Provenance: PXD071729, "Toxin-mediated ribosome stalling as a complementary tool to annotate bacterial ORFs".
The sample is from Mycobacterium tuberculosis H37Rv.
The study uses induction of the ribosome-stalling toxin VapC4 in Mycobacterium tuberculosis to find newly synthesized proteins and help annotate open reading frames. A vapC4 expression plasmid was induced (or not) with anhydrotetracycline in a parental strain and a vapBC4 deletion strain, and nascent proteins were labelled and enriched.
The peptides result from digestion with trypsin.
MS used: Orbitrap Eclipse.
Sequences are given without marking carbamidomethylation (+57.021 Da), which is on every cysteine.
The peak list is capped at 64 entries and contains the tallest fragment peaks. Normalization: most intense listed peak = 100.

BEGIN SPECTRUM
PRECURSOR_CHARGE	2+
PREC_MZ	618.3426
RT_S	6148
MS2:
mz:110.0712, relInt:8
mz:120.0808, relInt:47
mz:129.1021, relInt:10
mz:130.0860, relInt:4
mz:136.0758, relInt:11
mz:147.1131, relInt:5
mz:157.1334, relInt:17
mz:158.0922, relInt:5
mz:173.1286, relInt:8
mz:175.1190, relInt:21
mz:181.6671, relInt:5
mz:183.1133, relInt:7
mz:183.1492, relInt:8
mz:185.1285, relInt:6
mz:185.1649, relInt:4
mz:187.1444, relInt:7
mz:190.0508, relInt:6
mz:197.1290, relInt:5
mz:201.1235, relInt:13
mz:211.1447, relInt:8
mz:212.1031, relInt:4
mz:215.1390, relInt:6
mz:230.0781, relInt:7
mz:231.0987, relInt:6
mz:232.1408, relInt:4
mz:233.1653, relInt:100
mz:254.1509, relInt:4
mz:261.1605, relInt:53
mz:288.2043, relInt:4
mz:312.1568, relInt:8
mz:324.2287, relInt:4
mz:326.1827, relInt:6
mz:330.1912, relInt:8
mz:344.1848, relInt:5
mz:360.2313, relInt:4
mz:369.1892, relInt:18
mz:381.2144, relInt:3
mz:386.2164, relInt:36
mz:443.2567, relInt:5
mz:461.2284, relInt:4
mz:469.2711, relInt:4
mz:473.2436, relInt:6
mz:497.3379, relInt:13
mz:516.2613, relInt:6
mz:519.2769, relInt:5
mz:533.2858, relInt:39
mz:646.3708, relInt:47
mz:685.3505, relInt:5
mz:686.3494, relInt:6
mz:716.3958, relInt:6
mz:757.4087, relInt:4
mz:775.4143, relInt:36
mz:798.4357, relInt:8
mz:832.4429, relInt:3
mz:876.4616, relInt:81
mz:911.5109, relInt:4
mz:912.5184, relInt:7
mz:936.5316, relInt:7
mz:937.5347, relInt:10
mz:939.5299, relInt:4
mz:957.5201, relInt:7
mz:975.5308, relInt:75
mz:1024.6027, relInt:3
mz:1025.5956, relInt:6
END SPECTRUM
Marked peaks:
- y1 +R, 175.12
- y2 +G, 232.14
- y4 +PG, 386.22
- y5 +F, 533.29
- y6 +I, 646.37
- y7 +E, 775.41
- y8 +T, 876.46
- y9 +V, 975.53
- b2 +FI, 261.16
- b3 +V, 360.23
- y1-NH3, 158.09
- y4-NH3, 369.19
- y5-NH3, 516.26
- y7-H2O, 757.41
- y9-H2O, 957.52
- a2, 233.17
- internal VT-CO, 173.13
- internal VT-H2O, 183.11
- internal VT, 201.12
- internal PGG, 212.10
- internal TE, 231.10
- internal TEI, 344.18
- imm. F, 120.08
Candidate sequences:
  FIVTEIFPGGR, firm, 99%
Mass error: -0.3 ppm
Bonds covered: 8 of 10
Order not shown by the fragments: F1-I2, P8-G9